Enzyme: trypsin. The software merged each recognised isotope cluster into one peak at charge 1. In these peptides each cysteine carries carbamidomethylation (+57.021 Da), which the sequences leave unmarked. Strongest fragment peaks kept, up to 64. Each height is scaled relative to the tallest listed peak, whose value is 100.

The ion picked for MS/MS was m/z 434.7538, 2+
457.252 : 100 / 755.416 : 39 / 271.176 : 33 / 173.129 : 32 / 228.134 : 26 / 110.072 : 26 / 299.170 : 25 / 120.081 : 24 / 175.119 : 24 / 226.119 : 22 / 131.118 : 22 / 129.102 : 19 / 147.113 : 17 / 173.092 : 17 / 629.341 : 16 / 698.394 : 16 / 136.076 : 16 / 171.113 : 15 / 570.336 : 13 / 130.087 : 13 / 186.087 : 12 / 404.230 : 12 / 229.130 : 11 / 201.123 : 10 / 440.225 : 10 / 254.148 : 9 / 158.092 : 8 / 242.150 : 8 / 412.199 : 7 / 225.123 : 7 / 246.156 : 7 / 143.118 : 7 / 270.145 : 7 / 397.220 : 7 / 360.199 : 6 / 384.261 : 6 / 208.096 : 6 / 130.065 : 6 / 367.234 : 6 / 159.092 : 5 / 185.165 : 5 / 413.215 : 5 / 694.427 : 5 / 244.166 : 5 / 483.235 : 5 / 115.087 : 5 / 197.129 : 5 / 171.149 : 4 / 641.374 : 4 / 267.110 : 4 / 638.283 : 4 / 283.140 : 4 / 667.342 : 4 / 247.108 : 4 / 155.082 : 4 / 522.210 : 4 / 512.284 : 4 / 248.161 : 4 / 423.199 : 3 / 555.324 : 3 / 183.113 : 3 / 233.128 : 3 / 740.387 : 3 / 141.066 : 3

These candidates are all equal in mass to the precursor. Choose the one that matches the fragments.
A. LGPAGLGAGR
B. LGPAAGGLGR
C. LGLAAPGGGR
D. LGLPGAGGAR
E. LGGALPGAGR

Answer: E
The b and y ions that match come to 5 for A, 4 for B, 4 for C, 6 for D and 11 for E.

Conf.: 0.99
Explained peaks: 457.25 = y5, 755.42 = y9, 271.18 = a4, 228.13 = b3, 299.17 = b4, 175.12 = y1, 226.12 = internal PGA, 698.39 = y8, 171.11 = b2, 570.34 = y6, 186.09 = internal GGA, 229.13 = y5++, 440.23 = y5-NH3, 158.09 = y1-NH3, 242.15 = internal GAL, 143.12 = a2, 360.20 = y4, 641.37 = y7, 283.14 = internal PGAG